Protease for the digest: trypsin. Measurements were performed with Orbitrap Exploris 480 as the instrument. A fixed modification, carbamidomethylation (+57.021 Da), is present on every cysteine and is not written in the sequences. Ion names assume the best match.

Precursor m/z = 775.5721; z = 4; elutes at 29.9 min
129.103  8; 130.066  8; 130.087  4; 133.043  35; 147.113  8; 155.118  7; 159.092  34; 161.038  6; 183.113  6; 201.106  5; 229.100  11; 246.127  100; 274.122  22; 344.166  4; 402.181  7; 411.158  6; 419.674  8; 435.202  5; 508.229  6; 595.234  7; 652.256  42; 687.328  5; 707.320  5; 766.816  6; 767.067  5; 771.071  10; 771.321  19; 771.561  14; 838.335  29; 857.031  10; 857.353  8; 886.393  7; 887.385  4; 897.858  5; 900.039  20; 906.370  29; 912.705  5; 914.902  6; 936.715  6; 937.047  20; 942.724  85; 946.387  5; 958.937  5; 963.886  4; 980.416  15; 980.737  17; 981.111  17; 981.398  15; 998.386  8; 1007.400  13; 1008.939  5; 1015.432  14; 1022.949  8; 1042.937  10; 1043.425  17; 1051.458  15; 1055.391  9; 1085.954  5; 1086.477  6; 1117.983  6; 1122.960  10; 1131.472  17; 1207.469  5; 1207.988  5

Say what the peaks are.
y1 147.113, y3 435.202, y4 595.234, y5 652.256, y6 838.335, y6++ 419.674, y8 1055.391, y15++ 906.370, y16++ 963.886, y17++ 1007.400, y22+++ 857.031, y23+++ 900.039, y24+++ 942.724, y25+++ 980.416, b2 274.122, b3 402.181, b5 687.328, b5++ 344.166, b8++ 508.229, b9 1086.477, b15++ 886.393, b16++ 914.902, b18++ 1022.949, b19++ 1051.458, b20++ 1131.472, y1-H2O 129.103, y1-NH3 130.087, y6-NH3++ 411.158, y15-NH3++ 897.858, y17-H2O++ 998.386, b19-NH3++ 1042.937, b20-NH3++ 1122.960, a1 133.043, a2 246.127, prec-H2O++++ 771.071, prec-NH3++++ 771.321, W immonium 159.092

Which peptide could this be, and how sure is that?
1) CLQERPACASDERPTGSEGCWGCCQK - 99%

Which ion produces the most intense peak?
The identity of the m/z 246.127 peak is a2: the first 2 residues (CL), charge 1+, minus CO.

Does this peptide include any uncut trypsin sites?
No.

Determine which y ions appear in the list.
y1, y3, y4, y5, y6, y8, y15, y16, y17, y22, y23, y24 and y25.

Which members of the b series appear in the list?
b2, b3, b5, b8, b9, b15, b16, b18, b19 and b20.